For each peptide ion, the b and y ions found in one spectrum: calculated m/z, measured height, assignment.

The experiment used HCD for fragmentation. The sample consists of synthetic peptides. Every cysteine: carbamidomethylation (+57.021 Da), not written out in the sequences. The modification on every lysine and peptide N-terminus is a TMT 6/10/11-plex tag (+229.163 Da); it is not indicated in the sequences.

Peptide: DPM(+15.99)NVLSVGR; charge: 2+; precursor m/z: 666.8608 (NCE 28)
345.197/999 <b1+>
988.524/218 <y9+>
175.119/192 <y1+>
744.436/90 <y7+>
703.328/77 <b4+>
418.241/64 <y4+>
531.325/64 <y5+>
802.397/51 <b5+>
232.140/38 <y2+>
331.209/38 <y3+>
630.393/38 <y6+>
915.481/38 <b6+>
1158.603/38 <b9+>
442.250/26 <b2+>
494.766/26 <y9++>
589.285/26 <b3+>
1002.513/26 <b7+>

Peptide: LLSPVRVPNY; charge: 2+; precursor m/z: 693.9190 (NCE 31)
343.254/999 <b1+>
448.300/949 <b6++>
1044.584/869 <y9+>
393.177/729 <y3+>
543.370/699 <b3+>
456.338/639 <b2+>
931.500/639 <y8+>
603.382/490 <b9++>
844.468/490 <y7+>
497.834/410 <b7++>
739.492/150 <b5+>
296.124/110 <y2+>
492.245/100 <y4+>
546.361/80 <b8++>
648.346/70 <y5+>
895.593/70 <b6+>
994.661/60 <b7+>
182.081/20 <y1+>
747.415/20 <y6+>

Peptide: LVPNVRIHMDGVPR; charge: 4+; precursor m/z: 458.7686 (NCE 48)
343.254/999 <b1+>
442.323/709 <b2+>
428.262/669 <y4+>
175.119/609 <y1+>
454.798/529 <b6++>
272.172/440 <y2+>
511.340/290 <b7++>
543.289/180 <y5+>
653.418/160 <b4+>
674.329/60 <y6+>
186.124/50 <y3++>
579.869/50 <b8++>
752.487/50 <b5+>
371.240/30 <y3+>
811.388/30 <y7+>
406.198/20 <y7++>
136.589/10 <y2++>
924.472/10 <y8+>

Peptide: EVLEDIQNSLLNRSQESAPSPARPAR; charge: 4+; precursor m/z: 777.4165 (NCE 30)
764.744/999 <y21+++>
815.435/975 <b5+>
505.281/614 <y10++>
1049.552/457 <b16++>
426.246/361 <y8++>
978.182/349 <b25+++>
1128.587/313 <b18++>
928.519/289 <b6+>
175.119/217 <y1+>
916.818/217 <y25+++>
851.485/193 <y8+>
700.408/180 <b4+>
803.086/180 <y22+++>
883.795/156 <y24+++>
359.213/144 <b1+>
458.281/132 <b2+>
571.365/132 <b3+>
677.347/120 <y13++>
922.152/120 <b23+++>
1093.068/120 <b17++>
1026.041/108 <y19++>
343.209/96 <y3+>
1056.578/96 <b7+>
868.961/84 <y16++>
877.486/84 <b13++>
334.204/72 <y6++>
667.400/72 <y6+>
727.049/72 <y20+++>
846.100/72 <y23+++>
461.764/60 <y9++>
754.432/48 <y7+>
925.503/48 <y17++>
954.503/48 <b24+++>
1090.070/48 <y20++>
1220.630/48 <b20++>
646.349/36 <y18+++>
684.363/36 <y19+++>
812.419/36 <y15++>
921.002/36 <b14++>
969.019/36 <y18++>
541.948/24 <y15+++>
569.802/24 <y11++>
617.338/24 <y17+++>
633.831/24 <y12++>
1170.620/24 <b8+>
579.643/12 <y16+++>

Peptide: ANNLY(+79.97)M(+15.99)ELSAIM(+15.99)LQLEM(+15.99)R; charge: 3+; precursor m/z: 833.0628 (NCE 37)
642.377/999 <b4+>
885.407/869 <b5+>
529.293/450 <b3+>
1161.485/330 <b7+>
805.424/260 <y6+>
564.281/200 <y4+>
175.119/170 <y1+>
692.340/170 <y5+>
1032.442/170 <b6+>
952.459/150 <y7+>
322.154/130 <y2+>
451.197/130 <y3+>
415.250/120 <b2+>
301.207/60 <b1+>
1065.543/60 <y8+>
1223.612/60 <y10+>
1274.569/60 <b8+>
1136.580/40 <y9+>
476.733/20 <y7++>
1361.601/20 <b9+>
1432.638/20 <b10+>

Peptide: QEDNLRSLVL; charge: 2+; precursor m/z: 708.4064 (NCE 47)
716.341/999 <b4+>
602.298/909 <b3+>
358.229/669 <b1+>
487.271/390 <b2+>
814.515/310 <y7+>
829.425/250 <b5+>
493.267/240 <b6++>
231.170/210 <y2+>
587.388/130 <y5+>
929.541/70 <y8+>
700.472/60 <y6+>
132.102/50 <y1+>
536.783/50 <b7++>
1058.584/40 <y9+>
294.197/20 <y5++>
593.325/20 <b8++>
985.526/20 <b6+>
344.254/10 <y3+>

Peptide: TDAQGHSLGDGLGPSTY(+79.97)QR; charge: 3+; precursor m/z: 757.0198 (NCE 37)
463.730/999 <b7++>
702.362/899 <b5+>
420.214/659 <b6++>
888.361/639 <y7+>
634.807/440 <b11++>
1058.467/380 <y9+>
645.341/360 <b4+>
606.296/350 <b10++>
831.340/320 <y6+>
446.245/260 <b2+>
1230.515/220 <y11+>
548.783/160 <b9++>
175.119/150 <y1+>
517.282/140 <b3+>
734.287/130 <y5+>
839.421/120 <b6+>
520.272/110 <b8++>
647.255/90 <y4+>
1001.445/90 <y8+>
719.860/80 <b13++>
1343.599/80 <y12+>
1430.631/80 <y13+>
416.173/70 <y6++>
546.207/70 <y3+>
691.349/70 <b12++>
1173.494/70 <y10+>
303.178/40 <y2+>
926.453/40 <b7+>
331.218/30 <b1+>
444.684/20 <y7++>
1211.585/20 <b10+>
1268.607/10 <b11+>